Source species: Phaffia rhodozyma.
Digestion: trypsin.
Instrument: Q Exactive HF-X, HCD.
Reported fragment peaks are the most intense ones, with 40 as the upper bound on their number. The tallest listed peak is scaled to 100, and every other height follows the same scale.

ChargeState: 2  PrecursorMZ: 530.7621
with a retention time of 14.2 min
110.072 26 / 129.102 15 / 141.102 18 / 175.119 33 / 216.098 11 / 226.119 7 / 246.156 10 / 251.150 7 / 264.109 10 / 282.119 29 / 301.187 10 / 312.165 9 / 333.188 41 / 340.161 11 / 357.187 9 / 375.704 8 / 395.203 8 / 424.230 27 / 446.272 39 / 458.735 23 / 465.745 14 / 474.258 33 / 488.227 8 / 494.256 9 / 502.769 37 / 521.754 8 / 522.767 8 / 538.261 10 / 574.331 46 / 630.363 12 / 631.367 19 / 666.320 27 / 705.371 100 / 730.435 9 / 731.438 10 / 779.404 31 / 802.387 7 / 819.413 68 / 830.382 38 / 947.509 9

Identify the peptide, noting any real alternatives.
#1 SGHLQEAYR | 0.99

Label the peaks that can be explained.
| m/z | ion |
|---|---|
| 110.072 | imm. H |
| 175.119 | y1 |
| 264.109 | b3-H2O |
| 282.119 | b3 |
| 395.203 | b4 |
| 458.735 | y7²⁺ |
| 521.754 | precursor-H2O²⁺ |
| 538.261 | y4 |
| 666.320 | y5 |
| 779.404 | y6 |

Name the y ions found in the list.
y1, y4, y5, y6 and y7.

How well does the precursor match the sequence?
Error -0.1 ppm vs. calculated m/z 530.7622.

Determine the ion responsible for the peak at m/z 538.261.
At m/z 538.261: y4, corresponding to the last 4 residues (EAYR), charge 1+.